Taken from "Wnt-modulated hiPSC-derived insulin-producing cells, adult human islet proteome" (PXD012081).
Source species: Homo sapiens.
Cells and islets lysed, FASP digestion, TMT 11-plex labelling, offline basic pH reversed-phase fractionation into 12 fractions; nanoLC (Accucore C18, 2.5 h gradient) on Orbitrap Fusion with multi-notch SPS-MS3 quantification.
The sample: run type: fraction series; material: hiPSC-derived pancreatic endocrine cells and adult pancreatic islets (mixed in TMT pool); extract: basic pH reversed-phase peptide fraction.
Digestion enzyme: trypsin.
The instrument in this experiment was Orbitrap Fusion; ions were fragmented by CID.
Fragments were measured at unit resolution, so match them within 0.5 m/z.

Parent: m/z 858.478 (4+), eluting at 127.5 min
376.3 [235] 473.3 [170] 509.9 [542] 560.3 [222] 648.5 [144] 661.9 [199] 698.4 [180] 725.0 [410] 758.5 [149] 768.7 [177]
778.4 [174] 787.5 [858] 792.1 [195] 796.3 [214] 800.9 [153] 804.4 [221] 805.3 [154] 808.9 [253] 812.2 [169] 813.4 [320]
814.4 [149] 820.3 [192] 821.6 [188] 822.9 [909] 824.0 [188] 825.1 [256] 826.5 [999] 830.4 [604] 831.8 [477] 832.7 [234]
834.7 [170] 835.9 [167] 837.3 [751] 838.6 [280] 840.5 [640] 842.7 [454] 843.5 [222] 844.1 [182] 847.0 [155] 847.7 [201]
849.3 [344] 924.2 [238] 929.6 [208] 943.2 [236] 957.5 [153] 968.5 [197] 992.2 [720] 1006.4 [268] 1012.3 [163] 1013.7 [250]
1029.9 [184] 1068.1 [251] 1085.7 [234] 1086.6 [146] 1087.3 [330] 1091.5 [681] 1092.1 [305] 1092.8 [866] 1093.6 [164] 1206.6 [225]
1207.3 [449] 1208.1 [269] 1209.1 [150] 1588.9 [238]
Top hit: [TMT6plex]-NALTALFTSSGRPPSQPNTQDK[TMT6plex]TPSK[TMT6plex] - 99%
Modifications: a TMT 6/10/11-plex tag on the N-terminus, a TMT 6/10/11-plex tag on K22 and a TMT 6/10/11-plex tag on K26 | Chemical formula: C141[13C]12H251N38[15N]3O47 | Explained intensity: 24% | Cleavages seen: 8 of 25 | Source protein: Cip1-interacting zinc finger protein (CIZ1, Q9ULV3) | Position in protein: 854-879 | Protein's organism: Homo sapiens | Neutral mass: 3429.883 Da
Peaks accounted for: y1+ +K[TMT6plex] at 376.3; y3+ +PS at 560.3; y5++ +K[TMT6plex]T at 509.9; y10++ at 787.5; y14++ at 992.2; y14+++ at 661.9; y24+++ at 1006.4; b6+ at 813.4; b12++ at 725.0; b16++ at 929.6; b19++ +PNT at 1085.7; b21++ +QD at 1207.3; b6+ isotope at 814.4